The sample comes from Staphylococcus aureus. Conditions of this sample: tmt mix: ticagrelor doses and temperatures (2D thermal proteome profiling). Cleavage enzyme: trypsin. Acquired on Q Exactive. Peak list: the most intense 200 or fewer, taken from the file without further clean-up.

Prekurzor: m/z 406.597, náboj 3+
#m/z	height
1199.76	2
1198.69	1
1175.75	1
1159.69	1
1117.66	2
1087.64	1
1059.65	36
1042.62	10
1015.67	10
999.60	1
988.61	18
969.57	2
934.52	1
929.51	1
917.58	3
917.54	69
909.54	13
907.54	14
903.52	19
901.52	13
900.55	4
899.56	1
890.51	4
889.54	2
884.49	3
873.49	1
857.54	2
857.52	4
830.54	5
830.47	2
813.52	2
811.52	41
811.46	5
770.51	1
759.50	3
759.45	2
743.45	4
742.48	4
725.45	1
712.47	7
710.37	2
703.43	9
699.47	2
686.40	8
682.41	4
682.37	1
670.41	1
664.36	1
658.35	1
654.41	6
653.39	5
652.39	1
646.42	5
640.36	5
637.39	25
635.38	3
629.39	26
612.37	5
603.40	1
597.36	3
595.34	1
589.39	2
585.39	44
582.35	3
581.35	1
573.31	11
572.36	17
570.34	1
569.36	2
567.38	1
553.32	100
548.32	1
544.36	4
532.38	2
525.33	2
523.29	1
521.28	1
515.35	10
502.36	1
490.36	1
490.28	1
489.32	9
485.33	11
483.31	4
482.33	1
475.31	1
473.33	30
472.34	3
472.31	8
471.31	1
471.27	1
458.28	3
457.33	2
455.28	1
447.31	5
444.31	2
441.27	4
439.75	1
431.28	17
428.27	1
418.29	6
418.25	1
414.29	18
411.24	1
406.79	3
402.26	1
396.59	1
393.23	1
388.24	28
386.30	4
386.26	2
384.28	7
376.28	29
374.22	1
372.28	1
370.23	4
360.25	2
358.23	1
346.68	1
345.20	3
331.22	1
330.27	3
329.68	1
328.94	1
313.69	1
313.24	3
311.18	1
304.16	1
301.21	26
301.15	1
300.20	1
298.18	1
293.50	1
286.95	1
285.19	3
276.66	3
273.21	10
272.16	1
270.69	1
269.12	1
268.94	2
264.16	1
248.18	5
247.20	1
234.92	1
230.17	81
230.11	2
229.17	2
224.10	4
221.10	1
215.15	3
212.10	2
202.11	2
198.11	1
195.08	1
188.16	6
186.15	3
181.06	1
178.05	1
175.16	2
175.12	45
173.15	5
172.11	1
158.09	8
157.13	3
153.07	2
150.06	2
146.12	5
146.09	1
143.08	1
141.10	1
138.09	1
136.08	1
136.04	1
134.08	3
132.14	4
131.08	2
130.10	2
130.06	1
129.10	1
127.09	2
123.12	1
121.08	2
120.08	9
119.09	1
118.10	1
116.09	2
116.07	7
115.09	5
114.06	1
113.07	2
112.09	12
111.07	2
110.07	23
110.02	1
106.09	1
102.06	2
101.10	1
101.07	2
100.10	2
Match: [TMT6plex]-ASAINK[TMT6plex]R [0.99]
Elemental formula: C47[13C]8H98N14[15N]2O14 | Theoretical neutral mass: 1216.7658 Da | Matched intensity: 31% | Bond coverage: 6 of 6 | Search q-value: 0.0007 | Taxon: Staphylococcus aureus | Stretches of unproven order: none
Ions assigned:
- whole tag, 230.17
- y(1), 175.12
- int INK[TMT6plex], 585.39
- b(2), 388.24
- y(3)-NH3, 629.39
- b(1), 301.21
- b(4), 572.36
- a(3), 431.28
- Imm-R-NH3, 112.09
- a(1), 273.21
- y(2)-NH3, 515.35
- y(1)-NH3, 158.09
- b(5), 686.40
- y(3), 646.42
- y(5), 830.54
- a(4), 544.36
- b(3)-H2O, 441.27
- y(4)-NH3, 742.48
- b(2)-H2O, 370.23
- y(6)-NH3, 900.55
- y(4), 759.50
- y(6), 917.58
- a(2), 360.25
- y(2), 532.38
- y(5)-NH3, 813.52
- y(6)-H2O, 899.56
- int SAI, 272.16